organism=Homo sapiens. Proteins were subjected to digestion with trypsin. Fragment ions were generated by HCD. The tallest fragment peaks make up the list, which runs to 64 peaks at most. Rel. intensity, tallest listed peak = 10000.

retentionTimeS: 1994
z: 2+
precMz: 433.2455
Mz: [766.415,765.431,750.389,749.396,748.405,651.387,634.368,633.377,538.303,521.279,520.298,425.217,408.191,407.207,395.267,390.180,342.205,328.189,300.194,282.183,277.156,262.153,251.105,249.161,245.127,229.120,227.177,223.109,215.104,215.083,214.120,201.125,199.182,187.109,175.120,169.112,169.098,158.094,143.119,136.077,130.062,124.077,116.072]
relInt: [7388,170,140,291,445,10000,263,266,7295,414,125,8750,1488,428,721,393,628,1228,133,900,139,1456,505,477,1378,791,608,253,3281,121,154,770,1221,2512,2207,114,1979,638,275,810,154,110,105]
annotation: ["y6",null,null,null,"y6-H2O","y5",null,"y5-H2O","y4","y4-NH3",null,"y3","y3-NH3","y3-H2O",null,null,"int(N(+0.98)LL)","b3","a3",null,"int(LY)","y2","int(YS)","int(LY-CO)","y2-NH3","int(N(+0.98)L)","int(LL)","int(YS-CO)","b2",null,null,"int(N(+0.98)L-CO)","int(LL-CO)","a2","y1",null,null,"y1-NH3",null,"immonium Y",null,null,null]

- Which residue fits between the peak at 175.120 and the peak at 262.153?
  Spacing 87.033 -> serine (S), residue mass 87.032.

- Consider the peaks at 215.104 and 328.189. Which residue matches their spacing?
  For a gap of 113.085, the match is leucine or isoleucine (L/I), with residue mass 113.084.

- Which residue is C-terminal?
  It is arginine (R).

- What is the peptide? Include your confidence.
  VN(+0.98)LLYSR (prob. 99%)

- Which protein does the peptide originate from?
  Delta(3,5)-Delta(2,4)-dienoyl-CoA isomerase, mitochondrial (ECH1, Q13011), residues 277 to 283.

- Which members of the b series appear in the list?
  b2 and b3.